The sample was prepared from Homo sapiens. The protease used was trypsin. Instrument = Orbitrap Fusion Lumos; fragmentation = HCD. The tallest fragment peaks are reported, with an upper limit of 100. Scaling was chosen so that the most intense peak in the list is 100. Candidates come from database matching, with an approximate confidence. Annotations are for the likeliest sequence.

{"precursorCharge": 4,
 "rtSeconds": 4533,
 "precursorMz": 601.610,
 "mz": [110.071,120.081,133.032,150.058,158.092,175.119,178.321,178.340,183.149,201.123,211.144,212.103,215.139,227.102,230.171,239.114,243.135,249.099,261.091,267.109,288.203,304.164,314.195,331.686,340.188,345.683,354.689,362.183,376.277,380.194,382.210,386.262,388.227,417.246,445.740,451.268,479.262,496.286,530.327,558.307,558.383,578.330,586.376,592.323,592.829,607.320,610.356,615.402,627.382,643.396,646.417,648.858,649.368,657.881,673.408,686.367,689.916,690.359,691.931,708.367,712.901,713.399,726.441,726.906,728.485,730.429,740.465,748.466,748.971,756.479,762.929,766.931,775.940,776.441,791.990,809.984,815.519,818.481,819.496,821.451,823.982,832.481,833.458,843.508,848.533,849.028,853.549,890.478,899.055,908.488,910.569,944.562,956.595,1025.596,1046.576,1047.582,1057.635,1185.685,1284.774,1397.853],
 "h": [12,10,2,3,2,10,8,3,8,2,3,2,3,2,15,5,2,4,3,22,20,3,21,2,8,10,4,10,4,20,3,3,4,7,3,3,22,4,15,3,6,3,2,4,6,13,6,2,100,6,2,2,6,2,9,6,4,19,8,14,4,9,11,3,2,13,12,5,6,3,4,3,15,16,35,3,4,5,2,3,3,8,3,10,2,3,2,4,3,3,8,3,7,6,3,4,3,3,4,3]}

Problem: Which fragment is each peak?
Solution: y1 +R (175.119), y2 +I (288.203), y3 +E (417.246), y4 +L (530.327), y5 +P (627.382), y5²⁺ (314.195), y6 +I (740.465), y7 +L (853.549), y8 +G (910.569), y9 +D (1025.596), y10²⁺ +K[TMT6plex] (691.931), y11²⁺ +L (748.466), y12²⁺ +S (791.990), y13²⁺ +L (848.533), y14²⁺ +T (899.055), b2 +HE (267.109), b3 +I (380.194), b4 +V (479.262), b5 +Q (607.320), b5²⁺ (304.164), b6 +T (708.367), b6²⁺ (354.689), b7 +L (821.451), b8 +S (908.488), b10²⁺ +LK[TMT6plex] (689.916), b12²⁺ +DG (775.940), b13²⁺ +L (832.481), y1-NH3 (158.092), y5-NH3 (610.356), b2-H2O (249.099), b3-H2O (362.183), b6-H2O (690.359), b6-H2O²⁺ (345.683), b8-H2O (890.478), b8-H2O²⁺ (445.740), b12-H2O²⁺ (766.931), a2 (239.114), a4 (451.268), int IP-CO (183.149), int LS (201.123), int IP (211.144), int TL (215.139), int EI (243.135), int PLE (340.188), int SLK[TMT6plex] (558.383), int LK[TMT6plex]D (586.376), int LK[TMT6plex]DG (643.396), int SLK[TMT6plex]D (673.408), imm H (110.071), tag ion (230.171), y11²⁺ M+1 (748.971), b12²⁺ M+1 (776.441), y13²⁺ M+1 (849.028)

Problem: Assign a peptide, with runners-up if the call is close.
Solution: HEIVQTLSLK[TMT6plex]DGLIPLEIR, 0.99

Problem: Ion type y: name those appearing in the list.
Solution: y1, y2, y3, y4, y5, y6, y7, y8, y9, y10, y11, y12, y13 and y14.

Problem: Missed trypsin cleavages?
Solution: 1, namely after K10.

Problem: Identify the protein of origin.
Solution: Methanethiol oxidase (SELENBP1, Q13228), residues 236 to 254.

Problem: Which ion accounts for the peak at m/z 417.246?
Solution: Ion: y3. m/z: 417.246. Corresponds to the last 3 residues (EIR), charge 1+.